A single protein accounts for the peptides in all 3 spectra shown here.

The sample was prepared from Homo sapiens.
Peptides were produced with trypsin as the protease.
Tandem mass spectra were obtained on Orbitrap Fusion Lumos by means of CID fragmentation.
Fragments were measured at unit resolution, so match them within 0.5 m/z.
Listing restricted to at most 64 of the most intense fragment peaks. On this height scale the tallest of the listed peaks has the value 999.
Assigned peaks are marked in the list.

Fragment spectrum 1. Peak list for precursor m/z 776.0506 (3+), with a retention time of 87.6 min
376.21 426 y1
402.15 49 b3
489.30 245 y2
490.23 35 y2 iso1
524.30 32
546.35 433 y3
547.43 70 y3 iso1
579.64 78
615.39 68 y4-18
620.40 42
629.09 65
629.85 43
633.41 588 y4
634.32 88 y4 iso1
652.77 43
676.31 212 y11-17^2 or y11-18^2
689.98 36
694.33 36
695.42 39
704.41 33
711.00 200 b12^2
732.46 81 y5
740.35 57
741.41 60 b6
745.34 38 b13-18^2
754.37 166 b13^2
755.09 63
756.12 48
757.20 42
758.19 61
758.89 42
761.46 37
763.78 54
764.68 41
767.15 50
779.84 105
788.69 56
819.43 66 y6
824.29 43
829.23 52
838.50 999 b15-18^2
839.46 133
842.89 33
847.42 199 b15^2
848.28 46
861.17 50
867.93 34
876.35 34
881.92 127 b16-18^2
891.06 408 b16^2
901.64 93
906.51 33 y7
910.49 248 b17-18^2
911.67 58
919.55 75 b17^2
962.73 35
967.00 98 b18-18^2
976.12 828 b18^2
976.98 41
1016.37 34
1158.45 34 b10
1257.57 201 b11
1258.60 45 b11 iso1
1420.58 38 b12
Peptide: IQC(+57.02)PNQGC(+57.02)EAVYSSVSGLK(+229.16) (almost certain)

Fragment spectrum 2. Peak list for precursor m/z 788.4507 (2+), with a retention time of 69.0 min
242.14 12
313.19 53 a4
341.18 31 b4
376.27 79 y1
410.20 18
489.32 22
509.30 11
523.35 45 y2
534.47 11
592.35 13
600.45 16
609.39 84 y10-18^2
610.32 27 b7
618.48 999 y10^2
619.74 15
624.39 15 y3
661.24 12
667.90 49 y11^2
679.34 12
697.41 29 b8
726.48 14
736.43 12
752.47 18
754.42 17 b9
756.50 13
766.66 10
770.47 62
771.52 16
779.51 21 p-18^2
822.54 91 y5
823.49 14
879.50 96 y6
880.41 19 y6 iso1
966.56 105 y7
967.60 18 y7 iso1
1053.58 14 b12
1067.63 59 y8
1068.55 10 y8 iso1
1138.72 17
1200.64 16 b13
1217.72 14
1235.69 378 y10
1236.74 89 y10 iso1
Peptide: LGAVPATSGPTTFK(+229.16) (almost certain)

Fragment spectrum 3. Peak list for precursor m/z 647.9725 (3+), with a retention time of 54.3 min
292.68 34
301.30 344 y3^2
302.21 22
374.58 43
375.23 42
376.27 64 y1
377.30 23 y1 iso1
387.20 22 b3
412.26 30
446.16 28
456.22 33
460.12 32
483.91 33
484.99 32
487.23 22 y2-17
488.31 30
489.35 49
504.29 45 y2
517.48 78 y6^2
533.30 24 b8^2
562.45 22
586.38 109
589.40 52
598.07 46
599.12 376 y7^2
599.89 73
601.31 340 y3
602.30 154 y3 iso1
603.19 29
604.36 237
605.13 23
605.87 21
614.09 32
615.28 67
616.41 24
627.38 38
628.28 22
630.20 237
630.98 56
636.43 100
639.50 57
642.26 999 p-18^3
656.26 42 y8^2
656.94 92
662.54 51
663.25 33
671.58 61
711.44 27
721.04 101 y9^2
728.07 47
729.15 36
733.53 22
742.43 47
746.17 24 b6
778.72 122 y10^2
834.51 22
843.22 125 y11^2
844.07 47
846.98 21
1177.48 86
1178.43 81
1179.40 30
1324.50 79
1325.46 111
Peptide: QEEDEDYREFPQK(+229.16) (almost certain)

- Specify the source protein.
  Zinc finger protein 512 (ZNF512, Q96ME7).

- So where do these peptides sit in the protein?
  LGAVPATSGPTTFK (5-18), QEEDEDYREFPQK (107-119), IQCPNQGCEAVYSSVSGLK (406-424).

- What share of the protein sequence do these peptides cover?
  Coverage: 46 of 567 residues, 8%.